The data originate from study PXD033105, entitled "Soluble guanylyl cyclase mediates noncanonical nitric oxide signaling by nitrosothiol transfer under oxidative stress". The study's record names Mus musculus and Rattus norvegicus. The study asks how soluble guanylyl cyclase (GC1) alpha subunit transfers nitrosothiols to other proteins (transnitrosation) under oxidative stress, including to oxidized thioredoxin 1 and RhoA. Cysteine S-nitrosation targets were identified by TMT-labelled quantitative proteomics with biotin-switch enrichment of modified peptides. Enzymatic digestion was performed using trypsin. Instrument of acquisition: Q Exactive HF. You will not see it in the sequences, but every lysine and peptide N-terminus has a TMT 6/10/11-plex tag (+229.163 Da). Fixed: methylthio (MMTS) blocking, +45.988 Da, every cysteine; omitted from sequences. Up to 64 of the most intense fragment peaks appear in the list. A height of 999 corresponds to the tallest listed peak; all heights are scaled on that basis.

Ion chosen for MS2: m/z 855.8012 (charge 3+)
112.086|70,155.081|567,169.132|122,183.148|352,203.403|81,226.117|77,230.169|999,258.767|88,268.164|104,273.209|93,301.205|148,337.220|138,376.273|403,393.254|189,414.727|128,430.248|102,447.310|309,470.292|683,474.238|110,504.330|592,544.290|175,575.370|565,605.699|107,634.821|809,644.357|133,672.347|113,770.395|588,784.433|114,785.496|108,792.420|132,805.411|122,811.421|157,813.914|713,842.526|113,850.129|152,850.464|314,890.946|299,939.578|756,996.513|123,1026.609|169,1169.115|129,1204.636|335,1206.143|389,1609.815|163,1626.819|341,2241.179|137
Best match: AENQRPVEDSALSPGPLAGAK
Conf.: 99%
Modifications: only the fixed ones
Theoretical neutral mass: 2564.3964 Da
Precursor error: -5.7 ppm
Share of listed intensity explained: 78%
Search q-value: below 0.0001
Observed mass: 2564.382 Da
Peak labels:
112.086|70 immonium R-NH3,155.081|567 int. PG,169.132|122 ?,183.148|352 ?,203.403|81 ?,226.117|77 ?,230.169|999 whole tag,258.767|88 ?,268.164|104 int. GPL,273.209|93 a1,301.205|148 b1,337.220|138 ?,376.273|403 y1,393.254|189 y6(2+),414.727|128 b5(2+),430.248|102 b2,447.310|309 y2,470.292|683 y8(2+),474.238|110 ?,504.330|592 y3,544.290|175 b3,575.370|565 y4,605.699|107 ?,634.821|809 b9(2+),644.357|133 a4,672.347|113 b4,770.395|588 b12(2+),784.433|114 ?,785.496|108 y6,792.420|132 ?,805.411|122 ?,811.421|157 b5-NH3,813.914|713 b13(2+),842.526|113 y7,850.129|152 prec-NH3(3+),850.464|314 prec-NH3(3+) M+1,890.946|299 b15(2+),939.578|756 y8,996.513|123 ?,1026.609|169 y9,1169.115|129 ?,1204.636|335 ?,1206.143|389 ?,1609.815|163 ?,1626.819|341 b13,2241.179|137 ?